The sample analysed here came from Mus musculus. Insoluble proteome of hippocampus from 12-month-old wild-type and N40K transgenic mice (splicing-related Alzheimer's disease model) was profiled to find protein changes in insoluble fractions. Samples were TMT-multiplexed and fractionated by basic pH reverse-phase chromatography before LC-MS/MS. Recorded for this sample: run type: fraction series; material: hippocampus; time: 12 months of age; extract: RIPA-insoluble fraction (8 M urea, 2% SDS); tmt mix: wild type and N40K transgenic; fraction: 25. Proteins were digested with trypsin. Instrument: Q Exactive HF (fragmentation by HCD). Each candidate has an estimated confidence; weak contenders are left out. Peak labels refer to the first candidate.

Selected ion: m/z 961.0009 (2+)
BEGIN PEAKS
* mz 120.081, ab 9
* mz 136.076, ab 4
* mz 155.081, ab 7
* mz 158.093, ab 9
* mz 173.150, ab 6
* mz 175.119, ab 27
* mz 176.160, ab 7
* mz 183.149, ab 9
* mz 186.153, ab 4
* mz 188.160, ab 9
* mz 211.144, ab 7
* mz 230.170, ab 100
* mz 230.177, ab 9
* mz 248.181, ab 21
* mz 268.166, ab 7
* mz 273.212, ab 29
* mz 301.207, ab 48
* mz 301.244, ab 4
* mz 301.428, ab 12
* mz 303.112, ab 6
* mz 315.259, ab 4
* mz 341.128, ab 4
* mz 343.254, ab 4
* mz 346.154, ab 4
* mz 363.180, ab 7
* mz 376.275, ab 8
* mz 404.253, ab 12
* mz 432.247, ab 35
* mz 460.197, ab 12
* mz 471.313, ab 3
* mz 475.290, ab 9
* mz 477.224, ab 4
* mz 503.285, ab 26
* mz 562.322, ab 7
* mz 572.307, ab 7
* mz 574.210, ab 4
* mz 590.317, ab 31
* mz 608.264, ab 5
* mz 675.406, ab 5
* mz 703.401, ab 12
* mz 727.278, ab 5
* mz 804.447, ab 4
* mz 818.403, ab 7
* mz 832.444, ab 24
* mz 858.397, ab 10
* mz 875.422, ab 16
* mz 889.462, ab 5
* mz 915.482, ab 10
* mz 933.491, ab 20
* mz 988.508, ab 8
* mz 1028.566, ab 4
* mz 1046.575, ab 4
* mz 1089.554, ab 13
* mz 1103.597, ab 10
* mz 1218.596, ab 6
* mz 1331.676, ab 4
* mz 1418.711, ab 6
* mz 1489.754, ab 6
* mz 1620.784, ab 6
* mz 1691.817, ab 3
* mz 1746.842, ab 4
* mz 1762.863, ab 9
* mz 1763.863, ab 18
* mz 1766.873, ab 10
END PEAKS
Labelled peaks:
| m/z | ion |
|---|---|
| 175.119 | y1 |
| 363.180 | y3 |
| 477.224 | y4 |
| 608.264 | y5 |
| 818.403 | y7 |
| 875.422 | y8 |
| 988.508 | y9 |
| 1089.554 | y10 |
| 1218.596 | y11 |
| 1331.676 | y12 |
| 1418.711 | y13 |
| 1489.754 | y14 |
| 1620.784 | y15 |
| 301.207 | b1 |
| 432.247 | b2 |
| 503.285 | b3 |
| 590.317 | b4 |
| 703.401 | b5 |
| 832.444 | b6 |
| 933.491 | b7 |
| 1046.575 | b8 |
| 1103.597 | b9 |
| 158.093 | y1-NH3 |
| 346.154 | y3-NH3 |
| 460.197 | y4-NH3 |
| 858.397 | y8-NH3 |
| 572.307 | b4-H2O |
| 915.482 | b7-H2O |
| 1028.566 | b8-H2O |
| 273.212 | a1 |
| 404.253 | a2 |
| 475.290 | a3 |
| 562.322 | a4 |
| 675.406 | a5 |
| 804.447 | a6 |
| 155.081 | int(GP) |
| 183.149 | int(PL-CO) |
| 211.144 | int(PL) |
| 268.166 | int(IGP) |
| 303.112 | int(MNG) |
| 230.170 | whole tag |
Best hit: (tmt)-AMASLETIGPLMNGMR
ID confidence: very high
Molecular formula: C78[13C]4H142N21[15N]O24S3
Theoretical neutral mass: 1919.9834 Da
Share of listed intensity explained: 78%
Bonds covered: 13 of 15
Source protein: DnaJ heat shock protein family (Hsp40) member C13 (Dnajc13, D4AFX7)
Location: 2090-2105
Taxon: Mus musculus
Precursor neutral mass: 1919.987 Da